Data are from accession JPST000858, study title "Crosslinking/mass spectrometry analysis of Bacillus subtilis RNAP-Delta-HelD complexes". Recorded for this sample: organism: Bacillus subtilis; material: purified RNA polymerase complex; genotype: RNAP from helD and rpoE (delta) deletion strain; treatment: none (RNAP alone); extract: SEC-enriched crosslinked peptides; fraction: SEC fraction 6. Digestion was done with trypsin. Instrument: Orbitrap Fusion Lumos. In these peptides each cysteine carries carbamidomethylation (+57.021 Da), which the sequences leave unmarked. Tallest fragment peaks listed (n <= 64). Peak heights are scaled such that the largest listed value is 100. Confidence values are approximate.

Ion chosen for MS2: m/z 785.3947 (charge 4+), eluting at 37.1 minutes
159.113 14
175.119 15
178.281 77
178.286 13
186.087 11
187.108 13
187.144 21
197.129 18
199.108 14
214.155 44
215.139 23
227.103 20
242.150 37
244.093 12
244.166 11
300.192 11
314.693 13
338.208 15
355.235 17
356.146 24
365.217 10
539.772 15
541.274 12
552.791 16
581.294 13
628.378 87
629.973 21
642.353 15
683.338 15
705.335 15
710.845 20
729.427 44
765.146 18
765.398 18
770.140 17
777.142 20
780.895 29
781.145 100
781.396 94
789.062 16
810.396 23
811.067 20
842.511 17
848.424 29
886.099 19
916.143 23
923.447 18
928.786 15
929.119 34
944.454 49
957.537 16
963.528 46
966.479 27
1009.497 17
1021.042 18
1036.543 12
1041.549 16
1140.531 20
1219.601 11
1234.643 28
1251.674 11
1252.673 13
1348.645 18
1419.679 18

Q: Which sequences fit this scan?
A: QLLQDLGREPTPEEIAEDM(ox)DLTPEKVR - secure

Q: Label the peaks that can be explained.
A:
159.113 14 none
175.119 15 y1
178.281 77 none
178.286 13 none
186.087 11 none
187.108 13 none
187.144 21 internal LT-CO
197.129 18 internal LT-H2O
199.108 14 internal PT
214.155 44 a2
215.139 23 internal LT
227.103 20 internal EP
242.150 37 b2
244.093 12 internal QD
244.166 11 none
300.192 11 none
314.693 13 y5(2+)
338.208 15 b3-NH3
355.235 17 b3
356.146 24 internal PEE
365.217 10 y6(2+)
539.772 15 none
541.274 12 none
552.791 16 y9(2+)
581.294 13 b5-NH3
628.378 87 y5
629.973 21 y16(3+)
642.353 15 none
683.338 15 none
705.335 15 none
710.845 20 none
729.427 44 y6
765.146 18 none
765.398 18 none
770.140 17 none
777.142 20 none
780.895 29 parent-H2O(4+)
781.145 100 parent-NH3(4+)
781.396 94 parent-NH3(4+) isotope
789.062 16 none
810.396 23 none
811.067 20 none
842.511 17 y7
848.424 29 none
886.099 19 y23(3+)
916.143 23 none
923.447 18 none
928.786 15 y24(3+)
929.119 34 y24(3+) isotope
944.454 49 y16(2+)
957.537 16 y8
963.528 46 none
966.479 27 y25(3+)
1009.497 17 b18-NH3(2+)
1021.042 18 none
1036.543 12 b9-NH3
1041.549 16 none
1140.531 20 b20-NH3(2+)
1219.601 11 y10
1234.643 28 b11-NH3
1251.674 11 b11
1252.673 13 b11 isotope
1348.645 18 y11
1419.679 18 y12

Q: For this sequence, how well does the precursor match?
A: The calculated m/z equals 785.3960; accordingly, the error equals -1.7 ppm.

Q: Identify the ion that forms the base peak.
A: The identity of the m/z 781.145 peak is parent-NH3(4+): the whole peptide after loss of ammonia.

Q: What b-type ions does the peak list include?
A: b2, b3 and b11.